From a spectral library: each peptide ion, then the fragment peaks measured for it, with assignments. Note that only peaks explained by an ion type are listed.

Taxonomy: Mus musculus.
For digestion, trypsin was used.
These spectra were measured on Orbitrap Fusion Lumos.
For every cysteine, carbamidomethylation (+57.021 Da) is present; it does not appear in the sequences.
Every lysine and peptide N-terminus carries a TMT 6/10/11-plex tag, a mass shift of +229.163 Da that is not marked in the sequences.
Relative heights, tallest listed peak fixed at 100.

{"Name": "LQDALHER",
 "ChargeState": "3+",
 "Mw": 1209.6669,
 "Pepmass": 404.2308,
 "masses": [586.340,175.119,230.171,343.255,441.221,304.162,471.313,221.114,315.260,267.109,158.093,657.377,554.305,251.151,569.314,424.195,239.114,287.135,625.342,249.099,443.319,223.156,322.188,157.109,629.383,286.151,740.369,640.352,454.288,277.656,437.216,868.427,380.194],
 "heights": [100,75,52,46,37,27,25,24,21,17,14,13,12,11,11,11,8,8,6,6,5,4,3,3,3,3,3,2,2,2,2,2,1],
 "ion": ["b3+","y1+","tag ion","b1+","y3+","y2+","b2+","y3++","a1+","internal HE","y1-NH3+","b4+","y4+","internal LH","b3-NH3+","y3-NH3+","internal HE-CO","y2-NH3+","y5+","internal HE-H2O","a2+","internal LH-CO","internal ALH","y1-H2O+","a4+","y2-H2O+","y6+","b4-NH3+","b2-NH3+","y4++","internal DALH","y7+","internal LHE"]}
ID confidence: 0.99

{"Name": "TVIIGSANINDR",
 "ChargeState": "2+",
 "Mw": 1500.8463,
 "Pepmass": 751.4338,
 "masses": [230.171,175.119,430.287,331.219,543.372,846.409,959.492,402.292,158.093,656.456,303.224,985.588,1072.576,1171.643,713.478,515.377,800.510,387.163,782.499,330.142,412.277,273.120,871.551,614.292,299.173],
 "heights": [100,52,33,31,28,15,12,12,11,10,10,9,8,7,7,6,6,6,4,4,3,3,3,3,3],
 "ion": ["tag ion","y1+","b2+","b1+","b3+","y8+","y9+","a2+","y1-NH3+","b4+","a1+","b8+","y10+","y11+","b5+","a3+","b6+","y3-NH3+","b6-H2O+","internal GSAN","b2-H2O+","y2-NH3+","b7+","y5-NH3+","internal ANI"]}
ID confidence: 0.99

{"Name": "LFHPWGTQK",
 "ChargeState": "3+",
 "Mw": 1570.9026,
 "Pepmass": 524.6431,
 "masses": [230.171,490.324,343.255,662.405,376.276,627.383,599.388,315.260,159.092,120.081,462.328,504.335,848.484,605.383,609.369,487.309,644.394,314.195,287.135,269.125,945.536,341.162],
 "heights": [100,82,71,55,47,42,27,27,22,21,18,16,14,13,11,9,9,8,7,5,4,4],
 "ion": ["tag ion","b2+","b1+","y4+","y1+","b3+","a3+","a1+","W immonium","F immonium","a2+","y2+","y5+","y3+","b3-H2O+","y2-NH3+","y4-H2O+","b3++","internal GTQ","internal GTQ-H2O","y6+","internal PWG"]}
ID confidence: 0.99

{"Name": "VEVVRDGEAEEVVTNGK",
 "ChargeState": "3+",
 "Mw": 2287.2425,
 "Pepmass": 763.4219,
 "masses": [230.171,722.372,648.389,433.298,721.871,557.351,376.277,458.282,547.341,747.458,657.350,464.277,301.244,656.420,329.239,1442.735,846.524,557.314,820.936,771.409,406.762,795.497,910.524,1541.792,302.099],
 "heights": [100,38,38,29,26,25,24,23,21,19,16,14,13,11,10,10,9,9,8,8,8,6,6,5,5],
 "ion": ["tag ion","b11++ iso1","y4+","y2+","b11++","b3+","y1+","b2+","y3+","y5+","b10++","b6++","a1+","b4+","b1+","b11+","y6+","b8++","b13++","b12++","b5++","b5-NH3+","b6-NH3+","b12+","internal DGE"]}
ID confidence: 0.99

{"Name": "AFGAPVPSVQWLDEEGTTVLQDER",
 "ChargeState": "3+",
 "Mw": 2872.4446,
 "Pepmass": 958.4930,
 "masses": [772.456,576.335,304.162,159.092,744.461,175.119,505.298,673.387,548.340,412.219,266.150,301.207,1018.517,185.092,167.082,448.276,660.332,230.170,956.541,1276.601,1147.561,860.449,547.247,1055.606,1183.667,157.097,284.161,273.213,245.077,419.190,197.129,1391.625,158.092,961.494,315.145,928.547,169.133,242.150,402.162,530.221,286.151,287.135,1037.594,187.108,228.135,374.120],
 "heights": [100,99,58,42,28,28,25,20,20,18,17,16,16,15,15,13,13,13,10,10,8,8,8,8,8,8,7,7,6,6,6,6,6,6,5,4,4,4,4,4,4,4,3,3,3,3],
 "ion": ["b6+","b4+","y2+","W immonium","a6+","y1+","b3+","b5+","a4+","internal PSVQ","internal VPS-H2O","b1+","y9+","internal PS","internal PS-H2O","b2+","y5+","tag ion","b8+","y11+","y10+","y7+","y4+","b9+","b10+","internal PS-CO","internal VPS","a1+","internal DE","y3+","internal PV","y12+","y1-NH3+","y8+","internal QW","a8+","internal PV-CO","internal LQ","y3-NH3+","y4-NH3+","y2-H2O+","y2-NH3+","b9-H2O+","internal SV","internal VQ","internal DEE"]}
ID confidence: 0.99